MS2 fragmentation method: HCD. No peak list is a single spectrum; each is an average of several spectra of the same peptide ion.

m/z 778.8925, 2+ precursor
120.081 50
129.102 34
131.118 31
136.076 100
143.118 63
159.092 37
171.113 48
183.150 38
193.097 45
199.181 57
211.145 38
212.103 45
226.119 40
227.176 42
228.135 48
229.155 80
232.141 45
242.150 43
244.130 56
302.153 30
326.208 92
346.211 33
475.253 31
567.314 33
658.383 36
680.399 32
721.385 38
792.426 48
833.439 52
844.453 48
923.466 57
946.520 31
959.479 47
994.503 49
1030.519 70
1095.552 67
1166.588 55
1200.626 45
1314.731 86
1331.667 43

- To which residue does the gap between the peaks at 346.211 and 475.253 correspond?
  Gap of 129.042 observed, consistent with residue mass 129.043 for glutamate (E).

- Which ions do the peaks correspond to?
  120.081	F immonium
129.102	y1-H2O
136.076	Y immonium
143.118	a2
171.113	b2
226.119	internal ATA-H2O
228.135	b3
244.130	internal ATA
346.211	y4
475.253	y5
721.385	y7
792.426	y8
923.466	y9
994.503	y10
1095.552	y11
1166.588	y12

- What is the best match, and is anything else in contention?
  1. GIGYATAMAFVEAGAK	0.99

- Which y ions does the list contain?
  y4, y5, y7, y8, y9, y10, y11 and y12.